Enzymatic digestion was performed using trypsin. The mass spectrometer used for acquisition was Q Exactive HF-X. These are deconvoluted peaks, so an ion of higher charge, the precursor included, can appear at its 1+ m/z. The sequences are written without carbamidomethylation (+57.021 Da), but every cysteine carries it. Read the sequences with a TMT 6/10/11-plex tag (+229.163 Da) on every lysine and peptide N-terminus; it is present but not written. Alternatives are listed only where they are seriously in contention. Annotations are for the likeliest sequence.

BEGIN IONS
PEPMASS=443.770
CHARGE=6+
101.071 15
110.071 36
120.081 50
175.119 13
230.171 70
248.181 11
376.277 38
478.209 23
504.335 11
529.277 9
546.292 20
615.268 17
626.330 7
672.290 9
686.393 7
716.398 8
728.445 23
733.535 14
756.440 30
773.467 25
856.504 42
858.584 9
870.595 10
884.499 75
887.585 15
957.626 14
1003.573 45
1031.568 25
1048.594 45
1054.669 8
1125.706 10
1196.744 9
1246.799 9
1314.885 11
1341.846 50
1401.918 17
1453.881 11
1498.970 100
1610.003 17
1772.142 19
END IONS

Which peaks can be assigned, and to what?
{"376.277": "y1", "733.535": "y2", "870.595": "y3", "957.626": "y4", "1314.885": "y5", "1401.918": "y6", "1498.970": "y7", "756.440": "b4", "884.499": "b5", "1031.568": "b6", "1610.003": "y8-NH3", "1125.706": "y13-H2O 2+", "529.277": "b2-NH3", "626.330": "b3-NH3", "728.445": "a4", "856.504": "a5", "1003.573": "a6", "101.071": "imm(Q)", "110.071": "imm(H)", "120.081": "imm(F)", "230.171": "cleaved tag"}

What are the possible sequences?
CRPLQFQPSKSHKK [99%]

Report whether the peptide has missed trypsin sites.
2 altogether: after K10 and K13.

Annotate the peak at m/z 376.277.
The ion y1 accounts for m/z 376.277: the last residue (K), charge 1+.

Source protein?
Arginyl-tRNA--protein transferase 1 (ATE1, O95260), residues 79 to 92.